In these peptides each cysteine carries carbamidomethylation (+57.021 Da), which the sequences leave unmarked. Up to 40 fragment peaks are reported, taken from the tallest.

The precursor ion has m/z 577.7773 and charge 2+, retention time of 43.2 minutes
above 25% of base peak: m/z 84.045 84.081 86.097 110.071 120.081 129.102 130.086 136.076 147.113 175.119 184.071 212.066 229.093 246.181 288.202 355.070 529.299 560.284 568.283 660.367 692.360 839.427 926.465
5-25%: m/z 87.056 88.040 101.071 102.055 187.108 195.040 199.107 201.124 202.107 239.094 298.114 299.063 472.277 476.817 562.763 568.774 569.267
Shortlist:
- NNSFYGPEVK (prob. 99%)
PTMs: none
Calculated monoisotopic mass: 1153.5404 Da
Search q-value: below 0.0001
Source protein: Xanthine dehydrogenase/oxidase (Xdh, Q00519)
Organism: Mus musculus
Order taken from the database: P7-E8
Matched peaks:
84.045  immonium E-H2O
84.081  immonium K-NH3
87.056  a1
102.055  immonium E
120.081  immonium F
129.102  y1-H2O
130.086  y1-NH3
136.076  immonium Y
147.113  y1
212.066  b2-NH3
229.093  b2
246.181  y2
298.114  b3-H2O
472.277  y4
529.299  y5
568.774  prec-H2O^2+
569.267  prec-NH3^2+
692.360  y6
839.427  y7
926.465  y8

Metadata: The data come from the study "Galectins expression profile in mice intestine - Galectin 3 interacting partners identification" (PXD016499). Sample: Mus musculus. The proteins had been digested by trypsin. MS/MS fragmentation: HCD.